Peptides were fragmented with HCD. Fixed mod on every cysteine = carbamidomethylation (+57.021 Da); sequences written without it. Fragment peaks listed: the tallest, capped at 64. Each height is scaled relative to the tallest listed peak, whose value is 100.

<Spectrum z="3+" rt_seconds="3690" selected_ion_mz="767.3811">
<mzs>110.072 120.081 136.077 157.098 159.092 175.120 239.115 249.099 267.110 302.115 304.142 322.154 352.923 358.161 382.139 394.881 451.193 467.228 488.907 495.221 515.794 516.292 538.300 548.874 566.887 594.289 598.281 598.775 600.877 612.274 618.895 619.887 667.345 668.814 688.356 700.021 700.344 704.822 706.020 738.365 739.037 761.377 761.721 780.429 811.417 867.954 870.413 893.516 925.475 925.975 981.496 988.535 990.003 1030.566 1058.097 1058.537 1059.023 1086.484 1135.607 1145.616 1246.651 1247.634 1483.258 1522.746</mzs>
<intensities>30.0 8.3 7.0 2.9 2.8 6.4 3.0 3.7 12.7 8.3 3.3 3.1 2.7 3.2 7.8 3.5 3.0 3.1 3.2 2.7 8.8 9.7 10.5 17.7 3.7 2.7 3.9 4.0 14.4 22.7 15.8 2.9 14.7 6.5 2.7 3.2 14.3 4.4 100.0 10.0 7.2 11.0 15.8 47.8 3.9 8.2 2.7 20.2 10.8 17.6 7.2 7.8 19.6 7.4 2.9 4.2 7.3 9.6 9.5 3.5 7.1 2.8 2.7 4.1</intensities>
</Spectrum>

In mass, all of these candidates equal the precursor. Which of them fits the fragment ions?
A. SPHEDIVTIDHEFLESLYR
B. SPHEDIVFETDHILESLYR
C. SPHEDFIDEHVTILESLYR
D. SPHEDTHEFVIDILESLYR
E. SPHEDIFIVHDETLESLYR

Chosen: B (SPHEDIVFETDHILESLYR). Ion matches (b and y): 12 for A, 18 for B, 11 for C, 11 for D and 11 for E.

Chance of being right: 0.99
Identified fragments: {"y17+++": 706.020, "y6": 780.429, "imm. H": 110.072, "y7": 893.516, "y16++": 990.003, "y15++ 13C": 925.975, "p-NH3+++": 761.721, "y5": 667.345, "HE internal": 267.110, "p-H2O+++": 761.377, "y15++": 925.475, "y4": 538.300, "y8++ 13C": 516.292, "y8++": 515.794, "imm. F": 120.081, "y14++": 867.954, "HED internal": 382.139, "y8": 1030.566, "y16-NH3++": 981.496, "y10": 1246.651, "imm. Y": 136.077, "y1": 175.120, "y17++": 1058.537, "y12": 1522.746, "y13++": 811.417, "HE-H2O internal": 249.099, "y9": 1145.616, "b3-H2O": 304.142, "EDI internal": 358.161, "b3": 322.154, "TDHI internal": 467.228, "b4": 451.193, "HE-CO internal": 239.115, "a2": 157.098, "y11++": 688.356, "HEDI internal": 495.221}